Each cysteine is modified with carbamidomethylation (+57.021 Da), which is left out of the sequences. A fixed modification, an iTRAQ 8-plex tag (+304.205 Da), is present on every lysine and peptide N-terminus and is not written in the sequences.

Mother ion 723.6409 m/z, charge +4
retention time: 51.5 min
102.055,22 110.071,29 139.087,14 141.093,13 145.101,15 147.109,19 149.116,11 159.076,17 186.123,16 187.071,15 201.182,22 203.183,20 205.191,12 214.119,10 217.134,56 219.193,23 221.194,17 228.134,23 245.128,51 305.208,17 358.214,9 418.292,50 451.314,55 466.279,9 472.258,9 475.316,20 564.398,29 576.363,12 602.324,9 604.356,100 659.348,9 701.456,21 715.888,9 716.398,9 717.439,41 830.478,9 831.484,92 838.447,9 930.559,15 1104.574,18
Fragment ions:
451.314 → y(1)
564.398 → y(2)
701.456 → y(3)
1104.574 → y(6)
602.324 → y(7)^2
659.348 → y(8)^2
715.888 → y(9)^2
418.292 → b(1)
475.316 → b(2)
604.356 → b(3)
717.439 → b(4)
831.484 → b(5)
930.559 → b(6)
576.363 → a(3)
159.076 → TG internal
186.123 → NV-28 internal
187.071 → GE internal
214.119 → NV internal
217.134 → PF-28 internal
228.134 → IN internal
245.128 → PF internal
102.055 → immonium E
110.071 → immonium H
Call: LGEINVTGEPFLNVNCEHIK - confident
Explained intensity: 75%
Cleavages seen: 13 of 19
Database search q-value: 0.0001
Protein: DNA replication licensing factor MCM4 (MCM4, A0A452F3J6)
Residues: 185-204
Protein's organism: Capra hircus
Precursor neutral mass: 2890.534 Da
Order not shown by the fragments: T7-F11, N15-E17

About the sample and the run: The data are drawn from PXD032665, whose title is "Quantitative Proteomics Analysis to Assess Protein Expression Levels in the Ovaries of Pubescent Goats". The analysed material came from Capra hircus. Sample details: strain: Anhui white goat; material: ovary; itraq mix: prepubertal and pubertal ovaries. Peptides were produced with trypsin as the protease. Spectra from Q Exactive HF.